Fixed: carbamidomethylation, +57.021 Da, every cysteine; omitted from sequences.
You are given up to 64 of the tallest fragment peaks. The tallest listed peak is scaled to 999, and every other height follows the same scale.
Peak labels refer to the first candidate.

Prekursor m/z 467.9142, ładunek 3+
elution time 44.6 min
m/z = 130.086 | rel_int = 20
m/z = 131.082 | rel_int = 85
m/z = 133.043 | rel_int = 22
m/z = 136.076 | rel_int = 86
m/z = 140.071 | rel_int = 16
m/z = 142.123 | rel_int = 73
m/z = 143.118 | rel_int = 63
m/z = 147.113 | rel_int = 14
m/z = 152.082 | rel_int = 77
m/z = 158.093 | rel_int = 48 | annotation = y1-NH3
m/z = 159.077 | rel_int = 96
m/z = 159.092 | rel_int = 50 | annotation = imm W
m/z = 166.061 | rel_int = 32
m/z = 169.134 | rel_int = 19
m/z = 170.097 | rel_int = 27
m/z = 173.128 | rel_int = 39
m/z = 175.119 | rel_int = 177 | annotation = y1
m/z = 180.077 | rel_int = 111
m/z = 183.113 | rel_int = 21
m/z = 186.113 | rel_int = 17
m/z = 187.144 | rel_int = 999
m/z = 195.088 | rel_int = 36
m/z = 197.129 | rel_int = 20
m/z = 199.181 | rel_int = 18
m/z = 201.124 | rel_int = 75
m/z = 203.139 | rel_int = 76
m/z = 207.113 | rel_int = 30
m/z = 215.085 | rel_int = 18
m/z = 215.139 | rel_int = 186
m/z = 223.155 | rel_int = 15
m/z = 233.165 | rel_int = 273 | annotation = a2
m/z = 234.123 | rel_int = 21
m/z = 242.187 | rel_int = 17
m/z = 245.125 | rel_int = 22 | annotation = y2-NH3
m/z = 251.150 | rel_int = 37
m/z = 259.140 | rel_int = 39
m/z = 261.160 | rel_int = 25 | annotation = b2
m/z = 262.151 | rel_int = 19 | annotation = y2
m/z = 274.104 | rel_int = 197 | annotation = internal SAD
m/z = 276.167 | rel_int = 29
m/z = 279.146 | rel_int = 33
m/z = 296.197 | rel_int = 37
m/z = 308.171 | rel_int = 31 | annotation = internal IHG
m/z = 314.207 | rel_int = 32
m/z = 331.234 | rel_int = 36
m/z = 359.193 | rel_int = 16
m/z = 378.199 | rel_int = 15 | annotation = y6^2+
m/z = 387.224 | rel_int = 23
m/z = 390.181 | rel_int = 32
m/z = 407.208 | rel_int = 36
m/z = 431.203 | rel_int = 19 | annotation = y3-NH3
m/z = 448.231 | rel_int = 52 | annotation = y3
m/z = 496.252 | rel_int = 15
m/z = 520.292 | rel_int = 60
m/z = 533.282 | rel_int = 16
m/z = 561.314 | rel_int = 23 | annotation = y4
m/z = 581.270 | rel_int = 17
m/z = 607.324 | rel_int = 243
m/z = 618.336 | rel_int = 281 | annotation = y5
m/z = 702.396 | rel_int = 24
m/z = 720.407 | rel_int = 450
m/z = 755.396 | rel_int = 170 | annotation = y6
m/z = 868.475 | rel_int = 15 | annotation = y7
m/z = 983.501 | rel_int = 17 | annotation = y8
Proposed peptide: FISADIHGIWSR - high, 99%
Chemical formula: C65H96N18O17; Calculated mass: 1400.7201 Da; Explained intensity: 29%; Bonds covered: 9 of 11; Source protein: Ubiquitin-like modifier-activating enzyme 6 (UBA6, F6SA09); Protein positions: 183-194; Protein's organism: Equus caballus; Neutral mass: 1400.721 Da

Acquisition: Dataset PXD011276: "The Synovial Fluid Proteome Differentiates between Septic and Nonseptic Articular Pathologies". The analysed material came from Equus caballus. Recorded for this sample: material: synovial fluid; health: healthy; collection: post mortem, abattoir; extract: ProteoMiner low-abundance protein enrichment, on-bead tryptic digest. The protease used was trypsin. Acquisition instrument: Q Exactive.